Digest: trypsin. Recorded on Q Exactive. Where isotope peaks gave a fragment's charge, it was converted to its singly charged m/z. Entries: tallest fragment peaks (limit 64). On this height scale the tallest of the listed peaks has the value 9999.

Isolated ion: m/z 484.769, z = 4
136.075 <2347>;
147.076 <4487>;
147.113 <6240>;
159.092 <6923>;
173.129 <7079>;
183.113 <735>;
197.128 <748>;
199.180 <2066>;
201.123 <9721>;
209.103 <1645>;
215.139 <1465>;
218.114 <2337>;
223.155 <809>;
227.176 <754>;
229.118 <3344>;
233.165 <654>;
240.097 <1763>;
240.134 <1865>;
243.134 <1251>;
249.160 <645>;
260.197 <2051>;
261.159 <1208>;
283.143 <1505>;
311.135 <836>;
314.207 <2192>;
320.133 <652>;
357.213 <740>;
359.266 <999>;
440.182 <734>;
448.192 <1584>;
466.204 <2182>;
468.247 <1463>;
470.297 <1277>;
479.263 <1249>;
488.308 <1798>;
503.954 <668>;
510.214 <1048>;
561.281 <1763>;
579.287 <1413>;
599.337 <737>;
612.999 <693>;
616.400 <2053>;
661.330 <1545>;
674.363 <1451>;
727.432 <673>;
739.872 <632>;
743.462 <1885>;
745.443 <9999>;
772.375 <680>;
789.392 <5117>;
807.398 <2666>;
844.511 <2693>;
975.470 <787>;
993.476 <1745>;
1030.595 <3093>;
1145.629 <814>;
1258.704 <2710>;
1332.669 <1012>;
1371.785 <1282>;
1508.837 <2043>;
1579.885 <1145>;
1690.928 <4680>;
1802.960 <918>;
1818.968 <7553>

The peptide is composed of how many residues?
Residue count: 16.

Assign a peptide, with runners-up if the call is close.
VEQAHIIDWVEKEVIK
Match probability: 99%

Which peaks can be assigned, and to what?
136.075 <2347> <?>;
147.076 <4487> <?>;
147.113 <6240> <y1>;
159.092 <6923> <immonium W>;
173.129 <7079> <?>;
183.113 <735> <?>;
197.128 <748> <?>;
199.180 <2066> <internal-II-CO>;
201.123 <9721> <a2>;
209.103 <1645> <internal-AH>;
215.139 <1465> <?>;
218.114 <2337> <?>;
223.155 <809> <?>;
227.176 <754> <internal-II>;
229.118 <3344> <b2>;
233.165 <654> <?>;
240.097 <1763> <?>;
240.134 <1865> <?>;
243.134 <1251> <?>;
249.160 <645> <?>;
260.197 <2051> <y2>;
261.159 <1208> <?>;
283.143 <1505> <b5^2>;
311.135 <836> <?>;
314.207 <2192> <?>;
320.133 <652> <?>;
357.213 <740> <internal-VEK>;
359.266 <999> <y3>;
440.182 <734> <?>;
448.192 <1584> <?>;
466.204 <2182> <internal-EQAH>;
468.247 <1463> <?>;
470.297 <1277> <y4-H2O>;
479.263 <1249> <internal-HIID>;
488.308 <1798> <y4>;
503.954 <668> <?>;
510.214 <1048> <?>;
561.281 <1763> <?>;
579.287 <1413> <?>;
599.337 <737> <?>;
612.999 <693> <y15^3>;
616.400 <2053> <y5>;
661.330 <1545> <b6-NH3>;
674.363 <1451> <?>;
727.432 <673> <y6-H2O>;
739.872 <632> <?>;
743.462 <1885> <?>;
745.443 <9999> <y6>;
772.375 <680> <?>;
789.392 <5117> <b13^2>;
807.398 <2666> <?>;
844.511 <2693> <y7>;
975.470 <787> <?>;
993.476 <1745> <?>;
1030.595 <3093> <y8>;
1145.629 <814> <y9>;
1258.704 <2710> <y10>;
1332.669 <1012> <?>;
1371.785 <1282> <y11>;
1508.837 <2043> <y12>;
1579.885 <1145> <y13>;
1690.928 <4680> <y14-NH3>;
1802.960 <918> <?>;
1818.968 <7553> <y15-H2O>

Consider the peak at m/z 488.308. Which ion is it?
For m/z 488.308, the assignment is y4: the last 4 residues (EVIK), charge 1+.

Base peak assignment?
At m/z 745.443: y6, corresponding to the last 6 residues (EKEVIK), charge 1+.